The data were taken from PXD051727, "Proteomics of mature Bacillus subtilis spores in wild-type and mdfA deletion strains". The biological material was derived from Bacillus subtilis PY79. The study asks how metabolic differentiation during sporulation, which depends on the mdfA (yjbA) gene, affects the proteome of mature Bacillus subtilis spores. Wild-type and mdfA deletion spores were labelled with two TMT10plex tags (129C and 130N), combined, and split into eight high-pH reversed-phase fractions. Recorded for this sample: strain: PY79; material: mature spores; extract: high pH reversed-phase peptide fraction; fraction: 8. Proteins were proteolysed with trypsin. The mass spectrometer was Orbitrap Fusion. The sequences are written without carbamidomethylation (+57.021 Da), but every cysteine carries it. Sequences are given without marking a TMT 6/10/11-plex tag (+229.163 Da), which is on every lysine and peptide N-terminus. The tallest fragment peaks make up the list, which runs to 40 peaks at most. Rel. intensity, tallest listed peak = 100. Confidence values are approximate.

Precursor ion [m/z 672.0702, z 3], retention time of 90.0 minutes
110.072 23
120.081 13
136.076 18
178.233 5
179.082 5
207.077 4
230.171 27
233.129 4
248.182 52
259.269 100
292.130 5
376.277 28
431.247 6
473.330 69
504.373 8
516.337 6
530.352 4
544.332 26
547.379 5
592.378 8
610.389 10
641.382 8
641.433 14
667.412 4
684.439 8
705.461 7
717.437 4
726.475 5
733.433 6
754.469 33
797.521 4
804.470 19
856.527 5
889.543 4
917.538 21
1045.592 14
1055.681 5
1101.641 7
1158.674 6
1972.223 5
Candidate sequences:
* SNLPLYQLFVHPK - 0.99
Modifications: only the fixed ones
Formula: C91[13C]8H154N20[15N]2O22
Calculated mass: 2013.1817 Da
Explained intensity: 55%
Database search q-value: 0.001
Taxon: Bacillus subtilis
Precursor neutral mass: 2013.189 Da
Specificity: one end was not made by the enzyme
Labelled peaks: 110.072 (immonium H), 120.081 (immonium F), 136.076 (immonium Y), 230.171 (cleaved tag), 292.130 (internal YQ), 376.277 (y1), 431.247 (b2), 473.330 (y2), 516.337 (a3), 544.332 (b3), 592.378 (y3-H2O), 610.389 (y3), 641.382 (b4), 726.475 (a5), 754.469 (b5), 856.527 (y5), 889.543 (a6), 917.538 (b6), 1045.592 (b7), 1158.674 (b8)